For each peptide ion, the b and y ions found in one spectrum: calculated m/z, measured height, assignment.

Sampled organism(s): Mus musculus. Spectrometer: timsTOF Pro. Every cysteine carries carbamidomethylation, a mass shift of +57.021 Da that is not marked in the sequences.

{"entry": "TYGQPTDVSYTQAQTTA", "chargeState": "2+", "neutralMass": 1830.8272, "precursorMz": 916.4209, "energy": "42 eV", "data": [[322.1397, 72, "b3"], [420.2089, 100, "y4"], [450.1983, 77, "b4"], [491.2460, 59, "y5"], [547.2511, 15, "b5"], [619.3046, 82, "y6"], [720.3522, 54, "y7"], [763.3257, 28, "b7"], [862.3941, 38, "b8"], [949.4261, 66, "b9"]]}

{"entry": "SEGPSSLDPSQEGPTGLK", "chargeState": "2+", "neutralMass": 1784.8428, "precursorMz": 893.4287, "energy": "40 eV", "data": [[317.2183, 54, "y3"], [371.1561, 76, "b4"], [458.1881, 86, "b5"], [515.3188, 84, "y5"], [545.2202, 76, "b6"], [572.3402, 84, "y6"], [658.3043, 100, "b7"], [701.3828, 39, "y7"], [773.3312, 81, "b8"], [870.3840, 49, "b9"], [916.4734, 14, "y9"], [957.4160, 15, "b10"], [1013.5262, 69, "y10"]]}

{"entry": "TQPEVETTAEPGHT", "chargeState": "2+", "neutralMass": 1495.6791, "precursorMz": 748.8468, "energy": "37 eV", "data": [[314.1459, 66, "y3"], [411.1987, 54, "y4"], [540.2413, 96, "y5"], [611.2784, 52, "y6"], [712.3260, 100, "y7"], [785.3676, 84, "b7"], [813.3737, 49, "y8"], [942.4163, 32, "y9"], [1041.4847, 26, "y10"]]}